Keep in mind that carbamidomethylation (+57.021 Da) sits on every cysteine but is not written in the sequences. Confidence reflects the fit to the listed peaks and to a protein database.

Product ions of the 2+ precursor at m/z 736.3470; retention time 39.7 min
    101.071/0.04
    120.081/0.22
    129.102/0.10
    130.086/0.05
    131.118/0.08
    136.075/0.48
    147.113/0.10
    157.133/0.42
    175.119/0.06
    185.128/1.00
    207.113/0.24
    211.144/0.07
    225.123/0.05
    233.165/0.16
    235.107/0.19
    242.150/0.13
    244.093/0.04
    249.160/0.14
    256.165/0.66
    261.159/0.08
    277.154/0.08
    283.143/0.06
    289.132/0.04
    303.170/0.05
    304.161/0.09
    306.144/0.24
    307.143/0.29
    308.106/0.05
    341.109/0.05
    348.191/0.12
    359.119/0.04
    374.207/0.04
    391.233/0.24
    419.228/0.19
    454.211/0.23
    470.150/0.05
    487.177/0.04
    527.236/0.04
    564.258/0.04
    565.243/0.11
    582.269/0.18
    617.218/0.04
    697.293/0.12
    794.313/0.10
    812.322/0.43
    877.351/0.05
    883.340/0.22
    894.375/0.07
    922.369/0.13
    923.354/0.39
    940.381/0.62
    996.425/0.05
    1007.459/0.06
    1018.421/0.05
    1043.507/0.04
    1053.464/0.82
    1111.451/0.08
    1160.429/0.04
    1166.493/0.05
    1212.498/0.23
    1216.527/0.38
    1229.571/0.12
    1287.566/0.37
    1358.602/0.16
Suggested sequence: IAAYLQS(fo)DQFCK
P(correct): 90%
Next best: none
Molecular formula: C65H98N16O21S; Calculated monoisotopic mass: 1470.6813 Da; Precursor error: -1.3 ppm; Explained intensity: 83%; Backbone bonds with an ion: 11 of 11; Source protein: Glutathione S-transferase Mu 3 (GSTM3, P21266); Measured neutral mass: 1470.679 Da
Assignments: [(101.07, "immonium Q"), (120.08, "immonium F"), (129.10, "y1-H2O"), (130.09, "y1-NH3"), (136.08, "immonium Y"), (147.11, "y1"), (157.13, "a2"), (185.13, "b2"), (207.11, "int. AY-CO"), (235.11, "int. AY"), (242.15, "int. LQ"), (244.09, "int. QS(fo)"), (249.16, "int. YL-CO"), (256.17, "b3"), (277.15, "int. YL"), (289.13, "y2-H2O"), (306.14, "int. AAY"), (307.14, "y2"), (308.11, "int. FC"), (341.11, "int. QS(fo)D-H2O"), (348.19, "int. AYL"), (359.12, "int. QS(fo)D"), (391.23, "a4"), (419.23, "b4"), (454.21, "y3"), (487.18, "int. QS(fo)DQ"), (527.24, "y8(2+)"), (564.26, "y4-H2O"), (565.24, "y4-NH3"), (582.27, "y4"), (697.29, "y5"), (794.31, "y6-H2O"), (812.32, "y6"), (922.37, "y7-H2O"), (923.35, "y7-NH3"), (940.38, "y7"), (1053.46, "y8"), (1216.53, "y9"), (1287.57, "y10"), (1358.60, "y11")]

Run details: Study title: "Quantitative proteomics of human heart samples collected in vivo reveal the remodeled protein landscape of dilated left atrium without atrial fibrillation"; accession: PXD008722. Taxonomy: Homo sapiens. Sample details: material: right atrium biopsy; clinical group: mitral valve regurgitation; fraction: 1. Enzymatic digestion was performed using trypsin. Setup: Q Exactive, HCD.